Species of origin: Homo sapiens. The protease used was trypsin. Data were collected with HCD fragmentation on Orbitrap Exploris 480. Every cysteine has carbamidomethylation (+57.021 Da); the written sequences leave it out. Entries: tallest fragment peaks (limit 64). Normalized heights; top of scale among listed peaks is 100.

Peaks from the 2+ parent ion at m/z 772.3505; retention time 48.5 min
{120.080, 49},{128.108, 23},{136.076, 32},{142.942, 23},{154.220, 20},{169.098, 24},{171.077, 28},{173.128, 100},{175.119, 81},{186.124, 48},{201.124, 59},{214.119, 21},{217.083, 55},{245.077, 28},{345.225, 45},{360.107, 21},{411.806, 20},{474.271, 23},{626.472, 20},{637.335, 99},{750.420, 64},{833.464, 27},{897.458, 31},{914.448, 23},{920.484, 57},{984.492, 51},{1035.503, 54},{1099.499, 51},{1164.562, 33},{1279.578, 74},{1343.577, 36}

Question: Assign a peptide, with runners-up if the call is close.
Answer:
  VTDEDSM[Oxidation]IYEGIR: 0.99

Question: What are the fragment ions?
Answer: 136.076: imm(Y) | 173.128: a2 | 175.119: y1 | 201.124: b2 | 217.083: int TD | 245.077: int DE | 345.225: y3 | 360.107: int DED | 474.271: y4 | 637.335: y5 | 750.420: y6 | 897.458: y7 | 920.484: y8-CH4SO | 984.492: y8 | 1099.499: y9 | 1164.562: y10-CH4SO | 1279.578: y11-CH4SO | 1343.577: y11

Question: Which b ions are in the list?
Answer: b2.

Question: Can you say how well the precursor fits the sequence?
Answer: Using the theoretical m/z of 772.3509, one obtains an error of -0.5 ppm.

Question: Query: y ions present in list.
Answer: y1, y3, y4, y5, y6, y7, y8, y9 and y11.

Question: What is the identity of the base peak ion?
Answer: The peak at m/z 173.128 is assigned to a2, which represents the first 2 residues (VT), charge 1+, minus CO.